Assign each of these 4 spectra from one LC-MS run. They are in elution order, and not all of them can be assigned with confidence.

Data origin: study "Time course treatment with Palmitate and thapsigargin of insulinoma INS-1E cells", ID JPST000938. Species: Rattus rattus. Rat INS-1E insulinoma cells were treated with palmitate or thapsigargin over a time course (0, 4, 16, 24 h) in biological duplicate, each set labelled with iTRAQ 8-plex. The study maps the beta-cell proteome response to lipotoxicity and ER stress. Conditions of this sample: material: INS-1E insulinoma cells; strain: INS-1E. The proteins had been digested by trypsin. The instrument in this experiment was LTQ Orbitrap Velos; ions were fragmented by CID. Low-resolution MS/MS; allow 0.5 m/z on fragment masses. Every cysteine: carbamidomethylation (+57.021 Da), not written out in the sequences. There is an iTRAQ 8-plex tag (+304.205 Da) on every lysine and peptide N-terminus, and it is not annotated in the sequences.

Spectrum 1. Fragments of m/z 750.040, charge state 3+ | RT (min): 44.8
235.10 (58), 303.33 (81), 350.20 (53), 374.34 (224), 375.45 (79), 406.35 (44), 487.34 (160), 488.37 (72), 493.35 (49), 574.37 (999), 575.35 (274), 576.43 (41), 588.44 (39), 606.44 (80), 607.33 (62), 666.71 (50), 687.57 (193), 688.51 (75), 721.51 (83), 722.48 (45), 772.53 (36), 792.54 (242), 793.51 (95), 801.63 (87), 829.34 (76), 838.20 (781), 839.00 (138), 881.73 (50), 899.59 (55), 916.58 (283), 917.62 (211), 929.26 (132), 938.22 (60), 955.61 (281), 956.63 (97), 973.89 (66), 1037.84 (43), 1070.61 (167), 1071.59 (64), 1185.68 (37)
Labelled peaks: y2+ (303.33), y3+ (374.34), y3+ iso1 (375.45), b1+ (406.35), y4+ (487.34), y4+ iso1 (488.37), b2+ (493.35), y5+ (574.37), y5+ iso1 (575.35), b3-H2O+ (588.44), b3+ (606.44), y6+ (687.57), y6+ iso1 (688.51), b4+ (721.51), b4+ iso1 (722.48), b11-H2O++ (772.53), b5+ (792.54), b5+ iso1 (793.51), y7+ (801.63), b12++ (838.20), b13++ (881.73), y8-NH3+ (899.59), y8+ (916.58), y8+ iso1 (917.62), b14-H2O++ (929.26), b14++ (938.22), b6+ (955.61), b6+ iso1 (956.63), b16++ (1037.84), b7+ (1070.61), b7+ iso1 (1071.59), b8+ (1185.68)
Proposed sequence: TSIDAYDN[Deamidated]FDNISLAQR
Reliability: fairly confident, 85%
Alternatives: none close

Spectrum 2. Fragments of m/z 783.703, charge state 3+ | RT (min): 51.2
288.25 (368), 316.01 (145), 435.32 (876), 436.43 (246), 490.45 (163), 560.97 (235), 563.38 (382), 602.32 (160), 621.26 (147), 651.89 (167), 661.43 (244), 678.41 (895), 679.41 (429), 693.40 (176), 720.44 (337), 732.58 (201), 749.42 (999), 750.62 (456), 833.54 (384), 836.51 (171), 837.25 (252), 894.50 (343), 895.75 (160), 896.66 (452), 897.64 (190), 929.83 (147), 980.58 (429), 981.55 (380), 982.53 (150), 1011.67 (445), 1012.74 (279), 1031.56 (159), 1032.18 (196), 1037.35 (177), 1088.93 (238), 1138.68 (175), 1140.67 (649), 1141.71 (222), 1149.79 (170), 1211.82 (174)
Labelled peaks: y2+ (288.25), y3+ (435.32), y3+ iso1 (436.43), b2+ (490.45), y4+ (563.38), y5+ (678.41), y5+ iso1 (679.41), b4+ (720.44), y6+ (749.42), y6+ iso1 (750.62), b5+ (833.54), b13++ (836.51), y7+ (896.66), y7+ iso1 (897.64), b6+ (980.58), y8+ (1011.67), y8+ iso1 (1012.74), b16++ (1031.56), b8+ (1138.68), y9+ (1140.67), y9+ iso1 (1141.71)
Proposed sequence: GQN[Deamidated]DLM[Oxidation]GTAEDFADQFLR
Reliability: fairly confident, 85%
Alternatives: GQ[Deamidated]NDLM[Oxidation]GTAEDFADQFLR (doubtful, 10%)

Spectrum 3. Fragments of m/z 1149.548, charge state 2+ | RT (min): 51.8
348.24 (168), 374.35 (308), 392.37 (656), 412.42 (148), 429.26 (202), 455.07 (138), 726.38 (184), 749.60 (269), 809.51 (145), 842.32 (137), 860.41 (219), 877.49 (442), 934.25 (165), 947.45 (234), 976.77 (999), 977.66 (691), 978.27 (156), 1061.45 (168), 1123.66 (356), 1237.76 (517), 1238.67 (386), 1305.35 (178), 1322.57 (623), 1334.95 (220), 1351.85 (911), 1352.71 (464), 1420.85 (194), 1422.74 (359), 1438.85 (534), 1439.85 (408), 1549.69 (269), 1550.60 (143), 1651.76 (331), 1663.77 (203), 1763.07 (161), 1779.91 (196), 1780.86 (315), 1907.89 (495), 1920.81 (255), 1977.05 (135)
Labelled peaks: b1+ (392.37), b4+ (749.60), y7-H2O+ (842.32), y7+ (860.41), b5+ (877.49), y8+ (947.45), b6+ (976.77), b6+ iso1 (977.66), y9+ (1061.45), b7+ (1123.66), b8+ (1237.76), b8+ iso1 (1238.67), y11+ (1322.57), b9+ (1351.85), b9+ iso1 (1352.71), b10-H2O+ (1420.85), b10+ (1438.85), b10+ iso1 (1439.85), y13+ (1549.69), y13+ iso1 (1550.60), b13-NH3+ (1763.07), b13+ (1779.91)
Proposed sequence: SPFLQVFNNSPDESSYY
Reliability: confident, 99%
Alternatives: none close

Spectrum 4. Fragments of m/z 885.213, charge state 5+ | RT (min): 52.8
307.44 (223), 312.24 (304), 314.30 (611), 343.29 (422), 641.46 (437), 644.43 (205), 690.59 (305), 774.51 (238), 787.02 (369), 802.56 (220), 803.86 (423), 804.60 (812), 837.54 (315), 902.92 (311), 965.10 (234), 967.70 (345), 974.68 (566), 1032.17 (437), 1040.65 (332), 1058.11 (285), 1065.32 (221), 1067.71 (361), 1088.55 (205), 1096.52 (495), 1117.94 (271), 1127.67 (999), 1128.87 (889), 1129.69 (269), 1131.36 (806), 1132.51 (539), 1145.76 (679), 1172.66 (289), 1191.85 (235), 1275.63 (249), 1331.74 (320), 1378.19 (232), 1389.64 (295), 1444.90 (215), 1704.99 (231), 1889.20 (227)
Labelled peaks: y5+ (641.46), b4+ (690.59), y13++ (802.56), b5+ (804.60), y19-H2O++ (1058.11), y9+ (1127.67), y9+ iso1 (1128.87), b18++ (1145.76), b10+ (1331.74), y11+ (1389.64), b11+ (1444.90)
Proposed sequence: SLGQNPTEAELQDM[Oxidation]INEVDADGNGTIDFPEFLTMM[Dioxidation]AR
Reliability: doubtful, 20%
Alternatives: SLGQNPTEAELQDM[Oxidation]INEVDADGNGTIDFPEFLTM[Dioxidation]MAR (doubtful, 20%)